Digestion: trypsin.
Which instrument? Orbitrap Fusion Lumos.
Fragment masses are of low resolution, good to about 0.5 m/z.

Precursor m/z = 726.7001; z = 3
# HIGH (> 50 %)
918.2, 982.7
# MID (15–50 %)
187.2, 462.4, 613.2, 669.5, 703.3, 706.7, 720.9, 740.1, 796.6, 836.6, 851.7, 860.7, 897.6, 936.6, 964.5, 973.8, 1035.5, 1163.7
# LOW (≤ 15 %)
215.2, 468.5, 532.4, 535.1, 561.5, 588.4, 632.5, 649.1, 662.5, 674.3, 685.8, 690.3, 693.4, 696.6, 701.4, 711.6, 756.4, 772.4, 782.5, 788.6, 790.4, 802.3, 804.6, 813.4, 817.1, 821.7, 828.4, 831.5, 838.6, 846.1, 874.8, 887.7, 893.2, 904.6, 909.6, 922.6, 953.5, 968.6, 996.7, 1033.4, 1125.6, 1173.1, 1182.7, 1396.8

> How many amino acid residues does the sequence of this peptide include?
18 residues.

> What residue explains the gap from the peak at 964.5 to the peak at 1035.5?
Gap of 71.0 observed, consistent with residue mass 71.0 for alanine (A).

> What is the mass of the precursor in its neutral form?
By the relation M = (m/z − 1.00728) × 3, M is 2177.078 Da.

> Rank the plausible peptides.
TLEDQLSEVKAKEEEHHR (prob. 0.99)

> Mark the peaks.
982.7  y16++
918.2  y15++
187.2  a2
740.1  y12++
720.9  prec-H2O+++
860.7  y14++
964.5  y7
796.6  y13++
1163.7  y9
836.6  y6
1035.5  y8
215.2  b2
696.6  y11++
693.4  y17+++
1125.6  b10-H2O
690.3  y5-NH3

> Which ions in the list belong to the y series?
y6, y7, y8, y9, y11, y12, y13, y14, y15, y16 and y17.